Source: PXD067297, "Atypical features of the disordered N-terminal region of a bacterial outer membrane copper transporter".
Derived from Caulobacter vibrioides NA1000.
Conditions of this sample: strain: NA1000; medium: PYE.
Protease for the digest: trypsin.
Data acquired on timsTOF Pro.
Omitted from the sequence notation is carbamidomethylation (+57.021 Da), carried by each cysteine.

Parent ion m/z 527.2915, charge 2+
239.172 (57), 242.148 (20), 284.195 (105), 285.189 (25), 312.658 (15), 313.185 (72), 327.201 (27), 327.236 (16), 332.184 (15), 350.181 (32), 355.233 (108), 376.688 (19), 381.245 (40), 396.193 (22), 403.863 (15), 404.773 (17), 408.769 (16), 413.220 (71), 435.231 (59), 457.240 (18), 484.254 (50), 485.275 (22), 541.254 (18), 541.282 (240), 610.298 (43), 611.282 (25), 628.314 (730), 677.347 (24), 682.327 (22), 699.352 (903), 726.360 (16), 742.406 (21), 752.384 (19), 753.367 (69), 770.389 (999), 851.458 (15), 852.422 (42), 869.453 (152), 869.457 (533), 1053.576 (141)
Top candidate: AIVAASGATHR [99%]
PTMs: none
Elemental formula: C44H76N16O14
Error: -4.0 ppm
Explained intensity: 87%
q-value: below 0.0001
Organism: Caulobacter vibrioides
Cleavage: one end was not made by the enzyme
Order taken from the database: A1-I2, G7-A8, H10-R11
Peak annotations: y8 at 770.389 | y7 at 699.352 | y6 at 628.314 | y9 at 869.457 | y5 at 541.282 | precursor at 1053.576 | b4 at 355.233 | b3 at 284.195 | y3 at 413.220 | y8-NH3 at 753.367 | y9(2+) at 435.231 | y6-H2O at 610.298 | y9-NH3 at 852.422 | y7(2+) at 350.181 | y6-NH3 at 611.282 | y7-NH3 at 682.327 | y3-NH3 at 396.193 | b9 at 742.406 | internal VAA at 242.148 | y8-H2O(2+) at 376.688 | y8-H2O at 752.384 | a4 at 327.236